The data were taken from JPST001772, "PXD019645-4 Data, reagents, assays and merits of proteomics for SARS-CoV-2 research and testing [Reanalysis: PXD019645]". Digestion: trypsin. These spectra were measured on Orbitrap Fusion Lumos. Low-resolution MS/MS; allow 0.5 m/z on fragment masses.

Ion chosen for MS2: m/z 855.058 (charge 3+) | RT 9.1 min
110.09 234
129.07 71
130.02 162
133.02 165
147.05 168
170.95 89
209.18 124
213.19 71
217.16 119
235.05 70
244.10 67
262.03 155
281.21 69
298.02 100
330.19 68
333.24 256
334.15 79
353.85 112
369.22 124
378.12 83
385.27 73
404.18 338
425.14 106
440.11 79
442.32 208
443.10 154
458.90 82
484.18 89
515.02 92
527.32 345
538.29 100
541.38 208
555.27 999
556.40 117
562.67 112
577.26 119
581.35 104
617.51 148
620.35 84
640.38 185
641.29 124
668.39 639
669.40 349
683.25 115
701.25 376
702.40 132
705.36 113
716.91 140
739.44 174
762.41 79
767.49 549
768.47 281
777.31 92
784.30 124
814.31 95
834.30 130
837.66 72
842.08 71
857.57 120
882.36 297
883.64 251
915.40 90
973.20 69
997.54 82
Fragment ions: y1 +K 147.05 | y2 +D 262.03 | y3 +A 333.24 | y4 +A 404.18 | y5 +H 541.38 | y6 +C[Carbamidomethyl] 701.25 | y7 +I 814.31 | y8 +T 915.40 | y11++ +TC[Carbamidomethyl]G 617.51 | y14++ +M[Oxidation]AD 784.30 | b5 555.27 | b6 +L 668.39 | b7 +V 767.49 | b8 +D 882.36 | b9 +D 997.54 | y1-H2O 129.07 | y1-NH3 130.02 | y6-H2O 683.25 | b4-NH3 425.14 | b5-NH3 538.29 | a5 527.32 | a6 640.38 | a7 739.44 | imm. H 110.09 | b5 iso1 556.40 | b6 iso1 669.40 | y6 iso1 702.40 | b7 iso1 768.47
Possible sequences: {"DRVAILVDDM[Oxidation]ADTC[Carbamidomethyl]GTIC[Carbamidomethyl]HAADK": "99%"}
Modifications: oxidation on M10, carbamidomethylation on C14 and carbamidomethylation on C18
Calculated mass: 2562.1513 Da
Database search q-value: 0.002
Precursor neutral mass: 2562.152 Da
Order not fixed by the main ion series: D1-I5, M10-D12, T13-G15